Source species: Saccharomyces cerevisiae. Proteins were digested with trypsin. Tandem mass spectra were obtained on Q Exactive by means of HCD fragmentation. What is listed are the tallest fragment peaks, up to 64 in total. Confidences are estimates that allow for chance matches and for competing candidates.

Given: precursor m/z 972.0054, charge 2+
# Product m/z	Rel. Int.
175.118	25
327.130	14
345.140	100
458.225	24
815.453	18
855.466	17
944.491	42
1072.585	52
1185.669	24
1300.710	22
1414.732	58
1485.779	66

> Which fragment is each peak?
| m/z | ion |
|---|---|
| 175.118 | y1 +R |
| 815.453 | y6 |
| 944.491 | y7 +E |
| 1072.585 | y8 +K |
| 1185.669 | y9 +I |
| 1300.710 | y10 +D |
| 1414.732 | y11 +N |
| 1485.779 | y12 +A |
| 345.140 | b3 +SEQ |
| 458.225 | b4 +I |
| 327.130 | b3-H2O |

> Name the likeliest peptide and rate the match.
#1 SEQIANDIKENQWLVR [99%]

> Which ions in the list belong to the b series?
b3 and b4.

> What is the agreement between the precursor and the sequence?
theoretical_mz=972.0027; error=+2.8 ppm.

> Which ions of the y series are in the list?
y1, y6, y7, y8, y9, y10, y11 and y12.

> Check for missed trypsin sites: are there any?
1; cleavage was missed after K9.